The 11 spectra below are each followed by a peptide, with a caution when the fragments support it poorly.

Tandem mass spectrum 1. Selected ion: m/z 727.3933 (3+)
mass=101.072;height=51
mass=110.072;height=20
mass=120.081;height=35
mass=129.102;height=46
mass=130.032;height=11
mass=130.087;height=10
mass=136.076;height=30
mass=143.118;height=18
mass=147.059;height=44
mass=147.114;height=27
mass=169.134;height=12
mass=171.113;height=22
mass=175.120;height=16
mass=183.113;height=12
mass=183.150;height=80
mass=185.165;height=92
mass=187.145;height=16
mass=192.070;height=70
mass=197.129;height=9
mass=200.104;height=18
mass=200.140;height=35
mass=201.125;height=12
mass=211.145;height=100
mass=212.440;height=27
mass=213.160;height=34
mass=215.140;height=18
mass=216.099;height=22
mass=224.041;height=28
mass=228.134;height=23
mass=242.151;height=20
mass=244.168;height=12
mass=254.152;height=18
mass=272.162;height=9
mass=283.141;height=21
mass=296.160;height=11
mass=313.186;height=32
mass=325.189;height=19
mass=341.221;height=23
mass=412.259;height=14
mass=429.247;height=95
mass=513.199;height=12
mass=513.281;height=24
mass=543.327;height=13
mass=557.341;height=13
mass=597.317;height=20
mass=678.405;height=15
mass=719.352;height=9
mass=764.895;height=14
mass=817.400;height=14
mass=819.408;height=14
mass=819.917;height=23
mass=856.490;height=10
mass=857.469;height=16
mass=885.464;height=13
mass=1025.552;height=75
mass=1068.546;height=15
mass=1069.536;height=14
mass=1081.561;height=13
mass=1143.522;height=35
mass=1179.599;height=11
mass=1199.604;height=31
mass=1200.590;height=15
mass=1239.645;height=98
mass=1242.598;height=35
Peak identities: [(147.114, "y1"), (429.247, "y4"), (557.341, "y5"), (857.469, "y7"), (1025.552, "y9"), (513.281, "y9²⁺"), (1199.604, "y10"), (213.160, "b2"), (341.221, "b3"), (412.259, "b4"), (129.102, "y1-H2O"), (130.087, "y1-NH3"), (819.408, "y15-H2O²⁺"), (819.917, "y15-NH3²⁺"), (185.165, "a2"), (216.099, "int TGG"), (228.134, "int GGL"), (283.141, "int PAN"), (313.186, "int LQA"), (597.317, "int PANWK"), (101.072, "immonium Q")]
Sequence: VLQALQTGGLC[+71.0371]PANWKPGQK
Confidence: fairly high

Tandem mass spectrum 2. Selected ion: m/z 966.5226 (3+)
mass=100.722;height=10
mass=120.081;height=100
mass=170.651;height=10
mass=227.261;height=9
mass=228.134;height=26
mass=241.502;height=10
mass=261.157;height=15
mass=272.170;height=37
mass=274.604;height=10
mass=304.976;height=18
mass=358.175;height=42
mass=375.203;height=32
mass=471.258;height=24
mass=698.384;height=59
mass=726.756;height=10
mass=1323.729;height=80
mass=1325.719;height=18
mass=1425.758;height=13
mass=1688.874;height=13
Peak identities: [(272.170, "y2"), (1323.729, "y13"), (1688.874, "y16"), (358.175, "b3"), (471.258, "b4"), (698.384, "b6"), (228.134, "int LN"), (261.157, "int FL"), (375.203, "int FLN"), (120.081, "immonium F")]
Sequence: (pyro)-QVFLNLVNNALTYTPEGGSVAINVKPR
Confidence: low

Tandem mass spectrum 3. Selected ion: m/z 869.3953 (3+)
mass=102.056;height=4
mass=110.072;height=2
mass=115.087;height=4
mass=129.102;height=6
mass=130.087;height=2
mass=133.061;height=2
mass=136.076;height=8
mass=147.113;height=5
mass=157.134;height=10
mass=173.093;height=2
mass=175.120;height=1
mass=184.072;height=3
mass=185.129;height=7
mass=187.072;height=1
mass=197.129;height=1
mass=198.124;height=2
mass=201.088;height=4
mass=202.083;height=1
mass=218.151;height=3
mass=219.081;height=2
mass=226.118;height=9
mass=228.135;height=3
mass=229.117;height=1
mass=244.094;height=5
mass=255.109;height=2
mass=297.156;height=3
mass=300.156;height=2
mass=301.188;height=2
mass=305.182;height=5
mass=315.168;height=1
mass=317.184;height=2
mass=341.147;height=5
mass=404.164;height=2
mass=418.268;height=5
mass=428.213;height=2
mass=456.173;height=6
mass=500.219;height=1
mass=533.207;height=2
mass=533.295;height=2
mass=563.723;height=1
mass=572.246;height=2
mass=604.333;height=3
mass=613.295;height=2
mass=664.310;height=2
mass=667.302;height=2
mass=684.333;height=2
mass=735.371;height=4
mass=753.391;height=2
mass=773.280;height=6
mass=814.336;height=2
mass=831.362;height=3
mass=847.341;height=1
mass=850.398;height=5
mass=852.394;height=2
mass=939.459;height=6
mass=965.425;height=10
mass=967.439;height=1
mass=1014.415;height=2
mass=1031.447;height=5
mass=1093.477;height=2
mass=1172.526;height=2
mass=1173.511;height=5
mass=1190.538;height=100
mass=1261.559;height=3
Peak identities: [(147.113, "y1"), (218.151, "y2"), (305.182, "y3"), (418.268, "y4"), (533.295, "y5"), (604.333, "y6"), (735.371, "y7"), (850.398, "y8"), (965.425, "y9"), (1093.477, "y10"), (1190.538, "y11"), (1261.559, "y12"), (185.129, "b2"), (300.156, "b3"), (428.213, "b4"), (613.295, "b6"), (684.333, "b7"), (831.362, "b8"), (1031.447, "b10"), (129.102, "y1-H2O"), (130.087, "y1-NH3"), (1172.526, "y11-H2O"), (1173.511, "y11-NH3"), (667.302, "b7-NH3"), (814.336, "b8-NH3"), (1014.415, "b10-NH3"), (157.134, "a2"), (173.093, "int AE-CO"), (184.072, "int NS-H2O"), (187.072, "int AD"), (198.124, "int PQ-CO"), (201.088, "int AE"), (202.083, "int NS"), (219.081, "int AM(ox)"), (226.118, "int PQ"), (228.135, "int LN"), (229.117, "int LD"), (244.094, "int DQ"), (297.156, "int APQ"), (315.168, "int LNS"), (341.147, "int PQD"), (404.164, "int ANAM(ox)"), (456.173, "int PQDD"), (102.056, "immonium E")]
Sequence: ALDQANAM(ox)AELNSAPQDDMADLSAK
Confidence: high

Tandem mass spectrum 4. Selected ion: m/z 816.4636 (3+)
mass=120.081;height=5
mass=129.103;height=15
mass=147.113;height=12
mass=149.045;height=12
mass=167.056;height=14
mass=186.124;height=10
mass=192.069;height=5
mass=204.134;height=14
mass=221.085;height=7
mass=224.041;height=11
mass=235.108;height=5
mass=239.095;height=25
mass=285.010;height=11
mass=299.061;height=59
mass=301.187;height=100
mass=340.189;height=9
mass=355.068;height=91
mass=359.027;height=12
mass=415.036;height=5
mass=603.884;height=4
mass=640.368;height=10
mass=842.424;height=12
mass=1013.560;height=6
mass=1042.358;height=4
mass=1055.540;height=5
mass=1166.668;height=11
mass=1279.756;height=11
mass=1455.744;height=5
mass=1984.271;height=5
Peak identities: [(147.113, "y1"), (204.134, "y2"), (301.187, "y3"), (640.368, "y6"), (842.424, "y8"), (1055.540, "y10"), (1166.668, "b12"), (1279.756, "b13"), (129.103, "y1-H2O"), (186.124, "y2-H2O"), (340.189, "int PLE")]
Sequence: KPVVGIIATGTELLNVSDPLEPGK
Confidence: fairly high

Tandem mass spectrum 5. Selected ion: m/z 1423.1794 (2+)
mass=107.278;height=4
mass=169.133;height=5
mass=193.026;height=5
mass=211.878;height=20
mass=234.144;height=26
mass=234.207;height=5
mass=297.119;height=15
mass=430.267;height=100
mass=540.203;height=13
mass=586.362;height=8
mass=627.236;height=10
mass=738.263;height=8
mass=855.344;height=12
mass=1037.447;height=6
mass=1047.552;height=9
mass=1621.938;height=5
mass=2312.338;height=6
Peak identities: [(234.144, "y2"), (430.267, "y4"), (586.362, "y6"), (1047.552, "y10"), (297.119, "b3"), (540.203, "b5"), (627.236, "b6"), (855.344, "b8"), (738.263, "b7-H2O"), (1037.447, "b10-H2O")]
Sequence: (pyro)-QGQENSEVTVDDIAMVVSSWTGVPVSK
Confidence: fairly high

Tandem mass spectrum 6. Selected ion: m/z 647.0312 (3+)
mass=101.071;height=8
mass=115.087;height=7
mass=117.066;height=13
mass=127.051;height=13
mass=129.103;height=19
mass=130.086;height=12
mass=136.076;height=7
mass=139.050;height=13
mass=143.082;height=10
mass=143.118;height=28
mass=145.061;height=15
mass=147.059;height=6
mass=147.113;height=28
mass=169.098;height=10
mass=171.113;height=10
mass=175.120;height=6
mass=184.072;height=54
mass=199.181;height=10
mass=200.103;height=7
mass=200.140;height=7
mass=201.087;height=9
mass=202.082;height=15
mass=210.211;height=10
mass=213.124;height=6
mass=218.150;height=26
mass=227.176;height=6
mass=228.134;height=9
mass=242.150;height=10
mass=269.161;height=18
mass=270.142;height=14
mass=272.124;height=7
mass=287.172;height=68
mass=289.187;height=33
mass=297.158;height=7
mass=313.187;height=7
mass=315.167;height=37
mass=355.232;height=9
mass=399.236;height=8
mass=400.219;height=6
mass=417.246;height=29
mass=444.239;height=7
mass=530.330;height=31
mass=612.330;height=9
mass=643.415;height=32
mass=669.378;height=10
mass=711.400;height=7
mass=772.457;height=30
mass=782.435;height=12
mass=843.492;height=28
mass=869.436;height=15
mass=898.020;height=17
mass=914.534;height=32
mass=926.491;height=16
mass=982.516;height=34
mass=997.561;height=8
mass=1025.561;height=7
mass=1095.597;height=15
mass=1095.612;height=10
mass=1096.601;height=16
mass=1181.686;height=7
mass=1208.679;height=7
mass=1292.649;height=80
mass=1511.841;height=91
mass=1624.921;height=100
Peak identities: [(147.113, "y1"), (218.150, "y2"), (289.187, "y3"), (417.246, "y4"), (530.330, "y5"), (643.415, "y6"), (772.457, "y7"), (843.492, "y8"), (914.534, "y9"), (1181.686, "y12"), (1511.841, "y14"), (1624.921, "y15"), (898.020, "y17²⁺"), (145.061, "b2"), (202.082, "b3"), (315.167, "b4"), (926.491, "b9"), (1025.561, "b10"), (1096.601, "b11"), (129.103, "y1-H2O"), (130.086, "y1-NH3"), (200.140, "y2-H2O"), (399.236, "y4-H2O"), (400.219, "y4-NH3"), (127.051, "b2-H2O"), (184.072, "b3-H2O"), (297.158, "b4-H2O"), (117.066, "a2"), (287.172, "a4"), (997.561, "a10"), (115.087, "int AA-CO"), (143.082, "int AA"), (143.118, "int GL-CO"), (169.098, "int PA"), (171.113, "int GL"), (199.181, "int LI-CO"), (200.103, "int QA"), (201.087, "int AE"), (227.176, "int LI"), (242.150, "int IQ"), (272.124, "int AAE"), (313.187, "int IQA"), (355.232, "int LIQ"), (444.239, "int IC[+71.0371]R"), (101.071, "immonium Q")]
Sequence: GSGLIC[+71.0371]RPAVAAELIQAAK
Confidence: fairly high

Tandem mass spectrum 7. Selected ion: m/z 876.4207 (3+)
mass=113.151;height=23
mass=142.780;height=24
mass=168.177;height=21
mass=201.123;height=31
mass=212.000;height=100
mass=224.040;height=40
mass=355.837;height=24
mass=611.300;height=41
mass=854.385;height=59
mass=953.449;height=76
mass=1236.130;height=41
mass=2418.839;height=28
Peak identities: [(611.300, "y4"), (854.385, "y6"), (953.449, "y7"), (201.123, "b2")]
Sequence: VTSSIEVQDAEVSESIVQDYWSR
Confidence: low

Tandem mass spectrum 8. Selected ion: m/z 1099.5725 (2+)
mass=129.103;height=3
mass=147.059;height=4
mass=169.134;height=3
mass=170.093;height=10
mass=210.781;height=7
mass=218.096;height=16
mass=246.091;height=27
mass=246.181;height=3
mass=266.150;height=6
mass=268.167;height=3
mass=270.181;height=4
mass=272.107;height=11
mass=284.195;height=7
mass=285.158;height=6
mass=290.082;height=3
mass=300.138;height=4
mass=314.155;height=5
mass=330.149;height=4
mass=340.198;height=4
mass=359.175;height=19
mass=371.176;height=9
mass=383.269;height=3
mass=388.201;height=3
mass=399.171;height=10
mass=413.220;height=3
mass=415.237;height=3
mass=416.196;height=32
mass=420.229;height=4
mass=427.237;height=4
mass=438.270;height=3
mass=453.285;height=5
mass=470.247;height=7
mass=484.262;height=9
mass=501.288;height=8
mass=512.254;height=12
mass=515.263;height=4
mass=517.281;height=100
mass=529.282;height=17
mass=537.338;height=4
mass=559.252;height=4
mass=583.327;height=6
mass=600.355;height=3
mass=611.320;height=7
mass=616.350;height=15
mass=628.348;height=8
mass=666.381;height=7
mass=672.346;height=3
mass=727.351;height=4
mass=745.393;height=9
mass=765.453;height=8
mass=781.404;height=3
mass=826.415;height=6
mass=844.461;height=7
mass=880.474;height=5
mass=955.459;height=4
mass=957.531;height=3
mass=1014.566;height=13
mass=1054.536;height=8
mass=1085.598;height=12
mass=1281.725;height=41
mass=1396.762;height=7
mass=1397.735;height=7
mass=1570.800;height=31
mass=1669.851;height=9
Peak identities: [(246.181, "y2"), (420.229, "y3"), (517.281, "y4"), (616.350, "y5"), (745.393, "y6"), (844.461, "y7"), (1014.566, "y9"), (1085.598, "y10"), (1281.725, "y12"), (1396.762, "y13"), (1570.800, "y14"), (1669.851, "y15"), (246.091, "b2"), (359.175, "b3"), (416.196, "b4"), (529.282, "b5"), (628.348, "b6"), (129.103, "y1-H2O"), (399.171, "b4-NH3"), (512.254, "b5-NH3"), (611.320, "b6-NH3"), (218.096, "a2"), (388.201, "a4"), (501.288, "a5"), (600.355, "a6"), (268.167, "int PVA"), (270.181, "int GLV"), (272.107, "int PC[+71.0371]"), (284.195, "int LGL"), (290.082, "int C[+71.0371]D"), (371.176, "int VPC[+71.0371]"), (415.237, "int MLGL"), (438.270, "int PVAGL"), (470.247, "int VPC[+71.0371]V"), (537.338, "int PVAGLV")]
Sequence: NMLGLVC[+71.0371]DPVAGLVEVPC[+71.0371]VK
Confidence: fairly high

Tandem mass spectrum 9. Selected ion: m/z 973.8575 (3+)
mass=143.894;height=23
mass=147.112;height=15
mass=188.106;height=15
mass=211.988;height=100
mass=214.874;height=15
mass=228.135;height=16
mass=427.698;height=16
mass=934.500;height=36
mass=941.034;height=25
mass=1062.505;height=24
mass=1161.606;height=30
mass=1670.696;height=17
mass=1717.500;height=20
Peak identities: [(147.112, "y1"), (934.500, "y8"), (1062.505, "b11"), (1161.606, "b12")]
Sequence: EAHAVVSPVDGVVQTVGIINPNQTFTVK
Confidence: low

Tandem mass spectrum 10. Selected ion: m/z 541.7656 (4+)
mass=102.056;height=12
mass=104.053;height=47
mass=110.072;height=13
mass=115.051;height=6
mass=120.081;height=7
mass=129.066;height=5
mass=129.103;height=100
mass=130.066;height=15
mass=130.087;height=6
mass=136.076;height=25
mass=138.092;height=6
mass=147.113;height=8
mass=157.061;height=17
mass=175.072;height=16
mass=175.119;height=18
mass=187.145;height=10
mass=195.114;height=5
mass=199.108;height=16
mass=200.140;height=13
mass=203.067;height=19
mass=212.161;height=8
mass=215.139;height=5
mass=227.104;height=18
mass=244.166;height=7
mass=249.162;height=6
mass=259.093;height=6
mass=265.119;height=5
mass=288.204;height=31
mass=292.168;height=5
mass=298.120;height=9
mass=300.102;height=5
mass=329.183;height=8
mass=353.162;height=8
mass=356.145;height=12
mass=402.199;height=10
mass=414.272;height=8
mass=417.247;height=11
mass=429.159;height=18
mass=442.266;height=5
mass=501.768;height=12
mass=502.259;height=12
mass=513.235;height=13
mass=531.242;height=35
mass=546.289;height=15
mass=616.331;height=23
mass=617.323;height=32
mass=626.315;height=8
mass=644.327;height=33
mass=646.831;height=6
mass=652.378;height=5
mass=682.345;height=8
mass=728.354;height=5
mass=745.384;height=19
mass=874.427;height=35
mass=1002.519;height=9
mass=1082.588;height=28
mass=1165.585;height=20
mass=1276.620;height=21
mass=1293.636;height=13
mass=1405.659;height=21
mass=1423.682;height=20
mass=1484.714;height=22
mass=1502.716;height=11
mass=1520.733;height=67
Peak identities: [(175.119, "y1"), (288.204, "y2"), (417.247, "y3"), (546.289, "y4"), (617.323, "y5"), (745.384, "y6"), (874.427, "y7"), (1002.519, "y8"), (501.768, "y8²⁺"), (1165.585, "y9"), (1423.682, "y11"), (1520.733, "y12"), (203.067, "b2"), (402.199, "b4"), (531.242, "b5"), (644.327, "b6"), (728.354, "y6-NH3"), (1276.620, "y10-H2O"), (1405.659, "y11-H2O"), (1502.716, "y12-H2O"), (513.235, "b5-H2O"), (626.315, "b6-H2O"), (175.072, "a2"), (616.331, "a6"), (199.108, "int PE-CO"), (200.140, "int AK"), (227.104, "int PE"), (259.093, "int EE"), (292.168, "int YK"), (329.183, "int AKE"), (356.145, "int PEE"), (442.266, "int AKEI"), (102.056, "immonium E"), (136.076, "immonium Y")]
Sequence: SDAKEIPEEYKEQAEELR
Confidence: high

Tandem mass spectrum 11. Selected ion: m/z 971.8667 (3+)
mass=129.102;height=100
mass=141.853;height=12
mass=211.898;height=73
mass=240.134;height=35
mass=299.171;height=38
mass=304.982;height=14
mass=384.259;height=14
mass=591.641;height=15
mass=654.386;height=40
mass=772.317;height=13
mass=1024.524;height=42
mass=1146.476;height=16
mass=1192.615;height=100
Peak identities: [(654.386, "y6"), (1024.524, "y10"), (1192.615, "y12"), (299.171, "b4"), (129.102, "y1-H2O")]
Sequence: AGIGIEEILEQIVEKVPAPTGDPEAPLK
Confidence: low

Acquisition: Source species: Bacillus subtilis subsp. subtilis str. 168. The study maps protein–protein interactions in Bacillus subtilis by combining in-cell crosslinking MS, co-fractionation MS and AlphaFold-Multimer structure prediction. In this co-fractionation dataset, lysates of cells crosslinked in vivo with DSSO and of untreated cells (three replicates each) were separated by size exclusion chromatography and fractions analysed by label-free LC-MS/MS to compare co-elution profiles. The enzyme used for digestion was trypsin. The instrument was Q Exactive.